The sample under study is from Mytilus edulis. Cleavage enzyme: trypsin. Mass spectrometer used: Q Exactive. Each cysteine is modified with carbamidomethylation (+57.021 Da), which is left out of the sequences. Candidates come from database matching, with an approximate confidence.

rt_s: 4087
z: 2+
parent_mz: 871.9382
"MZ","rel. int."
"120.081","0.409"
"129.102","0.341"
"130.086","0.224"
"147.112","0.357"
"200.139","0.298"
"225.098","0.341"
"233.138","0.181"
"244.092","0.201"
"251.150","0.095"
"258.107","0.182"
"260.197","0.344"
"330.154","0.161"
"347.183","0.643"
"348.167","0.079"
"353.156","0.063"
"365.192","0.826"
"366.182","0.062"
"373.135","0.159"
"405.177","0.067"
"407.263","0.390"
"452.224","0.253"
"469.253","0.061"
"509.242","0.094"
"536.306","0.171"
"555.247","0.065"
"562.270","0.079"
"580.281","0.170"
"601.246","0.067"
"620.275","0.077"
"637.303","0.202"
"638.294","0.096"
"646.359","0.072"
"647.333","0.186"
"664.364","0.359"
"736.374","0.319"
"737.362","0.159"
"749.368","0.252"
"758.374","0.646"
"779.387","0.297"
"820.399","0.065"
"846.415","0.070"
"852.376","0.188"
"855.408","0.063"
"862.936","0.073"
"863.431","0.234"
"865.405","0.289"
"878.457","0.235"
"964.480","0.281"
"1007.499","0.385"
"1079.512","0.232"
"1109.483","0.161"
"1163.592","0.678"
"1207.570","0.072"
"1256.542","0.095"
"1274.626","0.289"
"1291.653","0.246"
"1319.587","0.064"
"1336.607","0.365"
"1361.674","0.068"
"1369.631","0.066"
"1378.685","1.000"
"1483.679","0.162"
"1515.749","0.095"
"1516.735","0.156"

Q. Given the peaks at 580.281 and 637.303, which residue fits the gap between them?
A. The observed gap, 57.022, agrees with the residue mass of glycine (G), 57.021.

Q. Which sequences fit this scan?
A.
#1 NLHSQGVEVDQEFIK (99%)

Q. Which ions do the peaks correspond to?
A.
147.112 → y1
260.197 → y2
407.263 → y3
536.306 → y4
664.364 → y5
779.387 → y6
878.457 → y7
1007.499 → y8
1163.592 → y10
1291.653 → y11
1378.685 → y12
1515.749 → y13
758.374 → y13++
365.192 → b3
452.224 → b4
580.281 → b5
637.303 → b6
736.374 → b7
865.405 → b8
964.480 → b9
1079.512 → b10
1207.570 → b11
1336.607 → b12
1483.679 → b13
129.102 → y1-H2O
130.086 → y1-NH3
646.359 → y5-H2O
647.333 → y5-NH3
1274.626 → y11-NH3
749.368 → y13-H2O++
347.183 → b3-H2O
348.167 → b3-NH3
562.270 → b5-H2O
620.275 → b6-NH3
1319.587 → b12-NH3
200.139 → a2
862.936 → precursor-H2O++
863.431 → precursor-NH3++
225.098 → int HS
244.092 → int DQ
251.150 → int LH
258.107 → int QE
353.156 → int HSQ
373.135 → int DQE
405.177 → int QEF
120.081 → Imm-F

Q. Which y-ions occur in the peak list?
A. y1, y2, y3, y4, y5, y6, y7, y8, y10, y11, y12 and y13.